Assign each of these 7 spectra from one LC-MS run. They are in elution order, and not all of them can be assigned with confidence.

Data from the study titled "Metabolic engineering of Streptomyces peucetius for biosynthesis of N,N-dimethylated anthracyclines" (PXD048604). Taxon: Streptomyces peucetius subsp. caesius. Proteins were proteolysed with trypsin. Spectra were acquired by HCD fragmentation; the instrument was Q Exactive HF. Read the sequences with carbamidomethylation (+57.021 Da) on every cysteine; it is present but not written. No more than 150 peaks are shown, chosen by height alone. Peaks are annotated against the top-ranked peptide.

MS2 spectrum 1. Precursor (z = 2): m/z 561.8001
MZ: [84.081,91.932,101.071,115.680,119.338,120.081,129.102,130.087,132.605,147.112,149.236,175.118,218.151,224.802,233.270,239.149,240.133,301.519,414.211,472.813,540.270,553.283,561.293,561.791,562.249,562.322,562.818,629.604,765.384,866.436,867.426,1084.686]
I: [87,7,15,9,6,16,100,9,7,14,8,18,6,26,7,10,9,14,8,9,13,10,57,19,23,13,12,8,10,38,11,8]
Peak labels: {"84.081": "imm(K-NH3)", "101.071": "imm(Q)", "120.081": "imm(F)", "129.102": "y1-H2O", "130.087": "y1-NH3", "147.112": "y1", "218.151": "y2", "239.149": "b2-H2O", "240.133": "b2-NH3", "553.283": "precursor-NH3²⁺", "765.384": "y8", "866.436": "y9"}
Matches:
- KQTGGTGQFAK	90%
Modifications: none
Calculated monoisotopic mass: 1121.5829 Da
Error: +2.4 ppm
Cleavages seen: 4 of 10
Stretches of unproven order: K1-Q2, G4-F9

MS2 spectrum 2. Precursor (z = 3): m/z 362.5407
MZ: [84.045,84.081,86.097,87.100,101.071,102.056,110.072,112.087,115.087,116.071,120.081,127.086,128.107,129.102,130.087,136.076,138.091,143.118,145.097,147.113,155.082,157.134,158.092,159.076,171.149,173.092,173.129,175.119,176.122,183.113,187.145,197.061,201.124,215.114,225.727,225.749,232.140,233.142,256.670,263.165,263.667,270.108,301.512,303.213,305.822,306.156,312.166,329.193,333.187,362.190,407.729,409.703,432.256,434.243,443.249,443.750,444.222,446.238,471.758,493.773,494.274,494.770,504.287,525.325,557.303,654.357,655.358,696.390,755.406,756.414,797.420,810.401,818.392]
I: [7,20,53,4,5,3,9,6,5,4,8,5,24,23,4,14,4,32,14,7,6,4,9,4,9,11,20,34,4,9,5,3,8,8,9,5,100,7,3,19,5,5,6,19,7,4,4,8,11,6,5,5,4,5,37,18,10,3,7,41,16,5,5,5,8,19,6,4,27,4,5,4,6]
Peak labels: {"86.097": "imm(L/I)", "87.100": "imm(L/I) iso1", "112.087": "imm(R-NH3)", "145.097": "int. TA-CO", "155.082": "int. TA-H2O", "158.092": "y1-NH3", "173.092": "int. TA", "173.129": "a2", "175.119": "y1", "176.122": "y1 iso1", "183.113": "b2-H2O", "201.124": "b2", "215.114": "y2-NH3", "232.140": "y2", "233.142": "y2 iso1", "270.108": "int. PDG", "329.193": "int. ATR", "407.729": "y7²⁺", "434.243": "y8-H2O²⁺", "443.249": "y8²⁺", "443.750": "y8²⁺ iso1", "444.222": "y4", "493.773": "y9²⁺", "494.274": "y9²⁺ iso1", "557.303": "y5", "797.420": "y7-NH3"}
Matches:
- VTATRLPDGR	90%
Modifications: none
Calculated monoisotopic mass: 1084.5989 Da
Error: +1.3 ppm
Cleavages seen: 7 of 9
Stretches of unproven order: T4-R5, P7-D8

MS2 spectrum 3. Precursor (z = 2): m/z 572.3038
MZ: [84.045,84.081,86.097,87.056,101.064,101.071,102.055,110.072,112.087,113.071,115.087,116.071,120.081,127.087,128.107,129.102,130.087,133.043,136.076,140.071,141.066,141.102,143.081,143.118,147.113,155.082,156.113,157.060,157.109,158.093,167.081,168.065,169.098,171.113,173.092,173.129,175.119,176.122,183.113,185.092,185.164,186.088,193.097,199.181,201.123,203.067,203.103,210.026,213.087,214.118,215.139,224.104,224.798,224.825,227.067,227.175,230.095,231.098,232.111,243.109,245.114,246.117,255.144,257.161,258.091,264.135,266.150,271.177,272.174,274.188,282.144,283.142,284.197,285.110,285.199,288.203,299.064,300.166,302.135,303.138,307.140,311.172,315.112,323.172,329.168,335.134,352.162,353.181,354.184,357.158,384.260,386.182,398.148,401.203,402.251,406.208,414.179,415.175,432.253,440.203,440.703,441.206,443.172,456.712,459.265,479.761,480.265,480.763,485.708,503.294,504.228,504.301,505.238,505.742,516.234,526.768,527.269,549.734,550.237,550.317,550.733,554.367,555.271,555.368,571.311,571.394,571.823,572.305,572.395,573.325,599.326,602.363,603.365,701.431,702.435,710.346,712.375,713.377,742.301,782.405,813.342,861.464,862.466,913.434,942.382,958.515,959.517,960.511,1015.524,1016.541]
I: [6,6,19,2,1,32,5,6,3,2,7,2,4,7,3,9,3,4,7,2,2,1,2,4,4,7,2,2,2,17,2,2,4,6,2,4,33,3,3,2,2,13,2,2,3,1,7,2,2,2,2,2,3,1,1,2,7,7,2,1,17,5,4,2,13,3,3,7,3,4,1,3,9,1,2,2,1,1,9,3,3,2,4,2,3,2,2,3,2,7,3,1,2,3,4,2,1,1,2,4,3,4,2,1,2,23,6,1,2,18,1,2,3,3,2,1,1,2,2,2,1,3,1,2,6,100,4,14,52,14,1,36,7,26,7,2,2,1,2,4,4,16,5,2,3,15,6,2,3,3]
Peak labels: none
Matches: no reliable match

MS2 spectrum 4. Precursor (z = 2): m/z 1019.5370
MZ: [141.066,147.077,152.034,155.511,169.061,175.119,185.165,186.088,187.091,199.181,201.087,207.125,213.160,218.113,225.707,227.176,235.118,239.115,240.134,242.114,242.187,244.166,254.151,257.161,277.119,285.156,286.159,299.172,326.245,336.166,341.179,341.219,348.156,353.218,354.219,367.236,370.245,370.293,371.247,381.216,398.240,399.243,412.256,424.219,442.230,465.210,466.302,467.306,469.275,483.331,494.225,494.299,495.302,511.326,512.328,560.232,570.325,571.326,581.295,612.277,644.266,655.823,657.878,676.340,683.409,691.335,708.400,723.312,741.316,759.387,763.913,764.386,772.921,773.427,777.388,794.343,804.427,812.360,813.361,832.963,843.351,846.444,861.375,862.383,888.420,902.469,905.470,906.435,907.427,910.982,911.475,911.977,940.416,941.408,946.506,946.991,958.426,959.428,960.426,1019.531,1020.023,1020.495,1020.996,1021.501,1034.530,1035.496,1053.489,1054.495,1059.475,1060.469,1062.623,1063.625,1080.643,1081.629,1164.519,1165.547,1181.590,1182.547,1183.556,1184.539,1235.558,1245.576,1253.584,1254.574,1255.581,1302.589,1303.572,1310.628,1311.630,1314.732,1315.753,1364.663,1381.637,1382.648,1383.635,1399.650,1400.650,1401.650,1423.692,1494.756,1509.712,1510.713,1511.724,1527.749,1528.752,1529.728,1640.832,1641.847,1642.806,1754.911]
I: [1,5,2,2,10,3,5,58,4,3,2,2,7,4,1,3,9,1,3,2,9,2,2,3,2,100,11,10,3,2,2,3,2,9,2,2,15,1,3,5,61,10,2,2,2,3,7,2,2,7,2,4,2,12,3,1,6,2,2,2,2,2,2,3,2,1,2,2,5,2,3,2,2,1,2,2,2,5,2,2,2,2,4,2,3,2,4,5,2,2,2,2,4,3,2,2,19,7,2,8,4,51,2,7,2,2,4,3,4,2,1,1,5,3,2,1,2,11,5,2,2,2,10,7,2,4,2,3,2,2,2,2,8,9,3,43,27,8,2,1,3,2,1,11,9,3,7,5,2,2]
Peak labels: none
Matches: unassigned

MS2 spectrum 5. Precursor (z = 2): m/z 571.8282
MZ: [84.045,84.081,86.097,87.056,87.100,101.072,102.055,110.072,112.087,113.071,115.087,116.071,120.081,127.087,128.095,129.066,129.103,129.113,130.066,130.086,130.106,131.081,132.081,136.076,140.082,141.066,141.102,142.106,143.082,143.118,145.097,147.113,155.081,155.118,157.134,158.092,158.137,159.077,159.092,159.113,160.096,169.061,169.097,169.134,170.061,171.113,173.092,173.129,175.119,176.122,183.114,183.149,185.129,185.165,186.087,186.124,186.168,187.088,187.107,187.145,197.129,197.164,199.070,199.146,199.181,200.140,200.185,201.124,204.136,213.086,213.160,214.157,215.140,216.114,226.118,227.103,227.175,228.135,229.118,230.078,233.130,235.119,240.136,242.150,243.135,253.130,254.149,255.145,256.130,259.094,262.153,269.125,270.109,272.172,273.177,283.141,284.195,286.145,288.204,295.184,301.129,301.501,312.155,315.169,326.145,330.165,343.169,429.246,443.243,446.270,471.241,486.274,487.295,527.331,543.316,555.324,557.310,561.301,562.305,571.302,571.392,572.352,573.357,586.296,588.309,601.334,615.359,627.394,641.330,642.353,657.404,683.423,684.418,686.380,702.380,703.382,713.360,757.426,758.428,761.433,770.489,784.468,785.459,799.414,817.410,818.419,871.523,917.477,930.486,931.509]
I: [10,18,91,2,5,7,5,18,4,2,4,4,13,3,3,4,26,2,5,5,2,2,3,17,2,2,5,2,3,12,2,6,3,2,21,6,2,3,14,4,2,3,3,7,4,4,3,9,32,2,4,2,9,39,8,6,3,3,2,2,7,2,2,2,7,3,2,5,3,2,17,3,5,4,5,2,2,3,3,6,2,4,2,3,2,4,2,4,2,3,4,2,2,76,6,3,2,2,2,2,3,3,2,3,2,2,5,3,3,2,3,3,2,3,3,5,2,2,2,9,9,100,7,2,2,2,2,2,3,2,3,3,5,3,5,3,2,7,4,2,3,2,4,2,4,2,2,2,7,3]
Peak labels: {"86.097": "imm(L/I)", "87.100": "imm(L/I) iso1", "112.087": "imm(R-NH3)", "129.113": "imm(R)", "158.092": "y1-NH3", "175.119": "y1", "176.122": "y1 iso1", "185.165": "a2", "186.168": "a2 iso1", "213.160": "b2", "255.145": "y2-NH3", "272.172": "y2", "273.177": "y2 iso1", "312.155": "int. LDT-H2O", "330.165": "int. LDT", "601.334": "y5", "702.380": "y6", "703.382": "y6 iso1", "817.410": "y7", "818.419": "y7 iso1", "930.486": "y8"}
Matches:
- LVLDTLTDPR	55%
- something unlisted	45%

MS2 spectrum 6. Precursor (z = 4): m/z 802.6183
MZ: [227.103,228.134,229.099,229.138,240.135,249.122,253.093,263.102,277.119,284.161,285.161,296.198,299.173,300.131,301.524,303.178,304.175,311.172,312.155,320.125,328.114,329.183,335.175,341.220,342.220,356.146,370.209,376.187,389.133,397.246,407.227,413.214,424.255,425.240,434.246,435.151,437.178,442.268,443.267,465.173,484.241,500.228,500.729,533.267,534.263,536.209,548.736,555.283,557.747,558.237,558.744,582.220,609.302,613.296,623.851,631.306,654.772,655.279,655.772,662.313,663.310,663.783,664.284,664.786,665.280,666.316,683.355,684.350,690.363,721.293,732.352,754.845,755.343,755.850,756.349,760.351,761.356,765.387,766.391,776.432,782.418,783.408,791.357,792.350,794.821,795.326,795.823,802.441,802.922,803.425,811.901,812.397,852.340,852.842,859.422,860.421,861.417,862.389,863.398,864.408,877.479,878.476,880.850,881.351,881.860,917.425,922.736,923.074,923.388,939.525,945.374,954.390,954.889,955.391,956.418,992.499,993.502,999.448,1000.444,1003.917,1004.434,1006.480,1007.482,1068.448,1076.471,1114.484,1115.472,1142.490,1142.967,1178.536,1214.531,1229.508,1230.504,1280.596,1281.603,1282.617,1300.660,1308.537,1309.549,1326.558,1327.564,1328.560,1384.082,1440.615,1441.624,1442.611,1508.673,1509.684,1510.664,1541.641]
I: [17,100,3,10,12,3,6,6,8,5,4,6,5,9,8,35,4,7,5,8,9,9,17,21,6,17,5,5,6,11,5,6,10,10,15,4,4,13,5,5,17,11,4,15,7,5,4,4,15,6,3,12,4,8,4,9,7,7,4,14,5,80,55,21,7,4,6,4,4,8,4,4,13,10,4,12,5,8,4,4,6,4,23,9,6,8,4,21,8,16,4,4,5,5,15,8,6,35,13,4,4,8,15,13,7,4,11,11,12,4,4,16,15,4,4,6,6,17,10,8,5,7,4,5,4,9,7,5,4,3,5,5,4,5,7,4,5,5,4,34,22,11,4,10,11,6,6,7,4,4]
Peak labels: none
Matches: none found
Seems to contain ions of: NANIAAAGVLPMCQDTGTAIVMGK, 3+, precursor 801.73. Ions: b3 300.131, y3 335.175, b4 413.214, y4 434.246, y8 776.432, b9 782.418, y9 877.479, y12 1280.596

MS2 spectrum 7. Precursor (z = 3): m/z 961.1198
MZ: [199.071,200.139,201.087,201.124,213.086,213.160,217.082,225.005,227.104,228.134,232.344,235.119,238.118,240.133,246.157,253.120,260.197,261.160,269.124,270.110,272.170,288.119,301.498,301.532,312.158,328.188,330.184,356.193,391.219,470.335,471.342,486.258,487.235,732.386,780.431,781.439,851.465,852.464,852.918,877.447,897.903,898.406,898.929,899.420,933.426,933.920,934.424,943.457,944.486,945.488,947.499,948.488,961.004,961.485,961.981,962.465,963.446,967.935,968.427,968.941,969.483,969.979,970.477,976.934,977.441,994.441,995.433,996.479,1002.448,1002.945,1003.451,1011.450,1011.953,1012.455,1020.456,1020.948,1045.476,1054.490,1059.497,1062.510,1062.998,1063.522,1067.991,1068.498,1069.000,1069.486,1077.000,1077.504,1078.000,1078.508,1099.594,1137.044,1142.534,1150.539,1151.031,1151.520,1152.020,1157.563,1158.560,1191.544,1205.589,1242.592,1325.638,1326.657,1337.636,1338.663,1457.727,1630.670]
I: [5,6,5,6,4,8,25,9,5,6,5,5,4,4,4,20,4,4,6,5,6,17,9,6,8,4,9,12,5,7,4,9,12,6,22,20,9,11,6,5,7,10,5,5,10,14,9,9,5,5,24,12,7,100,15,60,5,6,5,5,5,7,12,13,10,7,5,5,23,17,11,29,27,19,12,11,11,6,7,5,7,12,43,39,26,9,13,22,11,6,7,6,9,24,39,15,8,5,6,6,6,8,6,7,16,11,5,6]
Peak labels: none
Matches: not identified